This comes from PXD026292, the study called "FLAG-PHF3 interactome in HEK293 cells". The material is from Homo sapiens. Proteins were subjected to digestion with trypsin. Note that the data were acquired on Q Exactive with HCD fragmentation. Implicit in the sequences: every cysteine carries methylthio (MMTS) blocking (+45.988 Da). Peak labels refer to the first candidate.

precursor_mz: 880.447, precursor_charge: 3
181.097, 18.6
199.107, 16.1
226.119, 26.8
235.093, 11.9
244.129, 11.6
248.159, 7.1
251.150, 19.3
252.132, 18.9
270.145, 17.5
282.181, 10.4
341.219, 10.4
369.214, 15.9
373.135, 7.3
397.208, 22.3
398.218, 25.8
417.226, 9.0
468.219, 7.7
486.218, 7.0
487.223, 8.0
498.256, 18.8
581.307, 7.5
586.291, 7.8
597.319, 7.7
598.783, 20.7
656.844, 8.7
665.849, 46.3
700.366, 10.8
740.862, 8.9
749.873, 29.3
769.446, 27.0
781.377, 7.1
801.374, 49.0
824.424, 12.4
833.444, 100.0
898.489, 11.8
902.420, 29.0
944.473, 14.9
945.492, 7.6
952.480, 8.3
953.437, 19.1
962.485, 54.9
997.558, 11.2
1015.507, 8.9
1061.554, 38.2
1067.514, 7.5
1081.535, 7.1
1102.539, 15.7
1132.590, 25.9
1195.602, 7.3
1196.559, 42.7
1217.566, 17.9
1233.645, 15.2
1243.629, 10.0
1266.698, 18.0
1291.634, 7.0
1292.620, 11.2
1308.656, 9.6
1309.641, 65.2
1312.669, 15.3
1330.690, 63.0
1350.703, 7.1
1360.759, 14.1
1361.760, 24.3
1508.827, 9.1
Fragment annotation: 248.159 y2, 833.444 y7, 417.226 y7++, 962.485 y8, 1061.554 y9, 1132.590 y10, 1233.645 y11, 1330.690 y12, 665.849 y12++, 244.129 b2, 824.424 b7, 952.480 b8, 1081.535 b9, 1196.559 b10, 598.783 b10++, 1309.641 b11, 769.446 y7-CH4SO, 898.489 y8-CH4SO, 944.473 y8-H2O, 997.558 y9-CH4SO, 1266.698 y12-CH4SO, 1312.669 y12-H2O, 656.844 y12-H2O++, 226.119 b2-H2O, 1291.634 b11-H2O, 1292.620 b11-NH3, 781.377 b14-NH3++, 181.097 int. PT-H2O, 199.107 int. PT, 252.132 int. PTA-H2O, 270.145 int. PTA, 369.214 int. PTAV, 373.135 int. QED, 397.208 int. AVEP, 468.219 int. PQQN, 486.218 int. LQED, 487.223 int. EPLM[+15.9949], 498.256 int. PTAVE, 581.307 int. PQQNL, 586.291 int. PLM[+15.9949]EV
Best candidate: N[+0.9840]KPQQNLQEDLPTAVEPLM[+15.9949]EVTK
Match confidence: 0.70
Lower-ranked matches: NKPQQN[+0.9840]LQEDLPTAVEPLM[+15.9949]EVTK (0.15); none of these (0.15)
From protein: PHD finger protein 3 (PHF3, Q92576)
Precursor neutral mass: 2638.319 Da